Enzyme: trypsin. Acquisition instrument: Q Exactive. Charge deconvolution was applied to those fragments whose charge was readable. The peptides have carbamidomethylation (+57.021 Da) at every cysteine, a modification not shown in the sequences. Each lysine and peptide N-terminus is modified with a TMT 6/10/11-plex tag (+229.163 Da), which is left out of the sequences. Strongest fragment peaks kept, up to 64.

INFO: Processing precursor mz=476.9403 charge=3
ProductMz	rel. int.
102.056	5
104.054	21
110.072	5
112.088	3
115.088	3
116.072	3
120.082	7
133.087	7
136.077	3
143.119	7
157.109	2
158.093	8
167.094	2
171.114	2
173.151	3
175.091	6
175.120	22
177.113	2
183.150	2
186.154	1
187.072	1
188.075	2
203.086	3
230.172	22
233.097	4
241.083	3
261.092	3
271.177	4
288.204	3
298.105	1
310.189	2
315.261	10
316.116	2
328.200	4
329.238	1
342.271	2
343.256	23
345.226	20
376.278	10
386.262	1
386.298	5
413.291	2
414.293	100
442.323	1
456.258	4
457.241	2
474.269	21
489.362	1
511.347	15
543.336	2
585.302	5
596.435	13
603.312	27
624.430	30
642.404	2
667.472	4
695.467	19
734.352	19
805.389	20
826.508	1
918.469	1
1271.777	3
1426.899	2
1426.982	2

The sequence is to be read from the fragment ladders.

Precursor record: m/z 476.9403 | charge 3+ | neutral mass 1427.799 Da.

From the C-terminus, the y series, with water plus one proton (19.018) as its origin:
y1 175.120: +156.102 = R
y2 288.204: +113.084 = L/I
y3 345.226: +57.022 = G
y4 474.269: +129.043 = E
y5 603.312: +129.043 = E
y6 734.352: +131.040 = M
y7 805.389: +71.037 = A
y8 918.469: +113.080 = L/I
Last y ion to whole peptide (MH+): 510.34 = an unassigned stretch

Beginning at a proton (1.007), read the b ions from the N-terminus:
b1 343.256: +342.249 = L/I with the terminal +229.16
b2 414.293: +71.037 = A
b3 511.347: +97.054 = P
b4 624.430: +113.083 = L/I
b5 695.467: +71.037 = A
b6 826.508: +131.041 = M

The match is IAPIAMEEGLR (calculated mass 1427.801 Da). Telling L from I takes more than these masses.

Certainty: 99%
Annotation: 102.056 imm E, 104.054 imm M, 112.088 imm R-NH3, 143.119 internal GL-CO, 157.109 y1-H2O, 158.093 y1-NH3, 171.114 internal GL, 175.091 internal AM-CO, 175.120 y1, 187.072 internal EG, 203.086 internal AM, 230.172 cleaved tag, 233.097 internal ME-CO, 261.092 internal ME, 271.177 y2-NH3, 288.204 y2, 298.105 internal EEG-H2O, 315.261 a1, 316.116 internal EEG, 328.200 y3-NH3, 343.256 b1, 345.226 y3, 386.298 a2, 414.293 b2, 456.258 y4-H2O, 457.241 y4-NH3, 474.269 y4, 511.347 b3, 585.302 y5-H2O, 596.435 a4, 603.312 y5, 624.430 b4, 667.472 a5, 695.467 b5, 734.352 y6, 805.389 y7, 826.508 b6, 918.469 y8